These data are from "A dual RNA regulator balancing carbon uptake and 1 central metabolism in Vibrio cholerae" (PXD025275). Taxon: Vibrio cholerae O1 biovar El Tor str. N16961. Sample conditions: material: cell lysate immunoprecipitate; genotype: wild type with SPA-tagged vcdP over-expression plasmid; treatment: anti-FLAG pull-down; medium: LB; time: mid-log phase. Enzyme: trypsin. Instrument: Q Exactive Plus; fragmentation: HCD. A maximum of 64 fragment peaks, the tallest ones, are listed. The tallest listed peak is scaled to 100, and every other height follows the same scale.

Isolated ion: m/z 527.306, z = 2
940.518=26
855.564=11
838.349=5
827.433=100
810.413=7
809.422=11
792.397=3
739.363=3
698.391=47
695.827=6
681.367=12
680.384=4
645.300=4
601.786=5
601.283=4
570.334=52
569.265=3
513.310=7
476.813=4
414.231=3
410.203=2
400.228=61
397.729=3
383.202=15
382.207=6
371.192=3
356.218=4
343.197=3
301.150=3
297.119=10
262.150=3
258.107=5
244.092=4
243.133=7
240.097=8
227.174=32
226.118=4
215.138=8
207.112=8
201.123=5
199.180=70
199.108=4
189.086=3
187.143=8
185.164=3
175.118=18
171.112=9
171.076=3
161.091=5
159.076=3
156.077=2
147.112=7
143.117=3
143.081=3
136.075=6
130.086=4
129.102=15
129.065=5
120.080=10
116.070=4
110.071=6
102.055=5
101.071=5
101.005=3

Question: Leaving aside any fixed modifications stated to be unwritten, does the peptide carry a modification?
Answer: No, none.

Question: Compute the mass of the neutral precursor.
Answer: Multiplying (m/z − 1.00728) by 2 gives a neutral mass of 1052.597 Da.

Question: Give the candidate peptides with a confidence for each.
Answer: ILEQGLPQR
ID confidence: 99%
Other contenders: none in contention

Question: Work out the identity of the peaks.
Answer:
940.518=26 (y8)
855.564=11 (?)
838.349=5 (?)
827.433=100 (y7)
810.413=7 (y7-17)
809.422=11 (y7-18)
792.397=3 (?)
739.363=3 (?)
698.391=47 (y6)
695.827=6 (?)
681.367=12 (y6-17)
680.384=4 (?)
645.300=4 (?)
601.786=5 (?)
601.283=4 (?)
570.334=52 (y5)
569.265=3 (?)
513.310=7 (y4)
476.813=4 (?)
414.231=3 (?)
410.203=2 (?)
400.228=61 (y3)
397.729=3 (?)
383.202=15 (y3-17)
382.207=6 (?)
371.192=3 (int(LEQ))
356.218=4 (b3)
343.197=3 (?)
301.150=3 (?)
297.119=10 (?)
262.150=3 (?)
258.107=5 (int(EQ))
244.092=4 (?)
243.133=7 (int(LE))
240.097=8 (int(EQ-18))
227.174=32 (b2)
226.118=4 (int(PQ))
215.138=8 (int(LE-28))
207.112=8 (?)
201.123=5 (?)
199.180=70 (a2)
199.108=4 (?)
189.086=3 (?)
187.143=8 (?)
185.164=3 (?)
175.118=18 (y1)
171.112=9 (int(GL))
171.076=3 (?)
161.091=5 (?)
159.076=3 (?)
156.077=2 (?)
147.112=7 (?)
143.117=3 (int(GL-28))
143.081=3 (?)
136.075=6 (?)
130.086=4 (?)
129.102=15 (?)
129.065=5 (?)
120.080=10 (?)
116.070=4 (?)
110.071=6 (?)
102.055=5 (imm. E)
101.071=5 (imm. Q)
101.005=3 (?)

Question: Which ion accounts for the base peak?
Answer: mz=827.433; ion=y7; description=the last 7 residues (EQGLPQR), charge 1+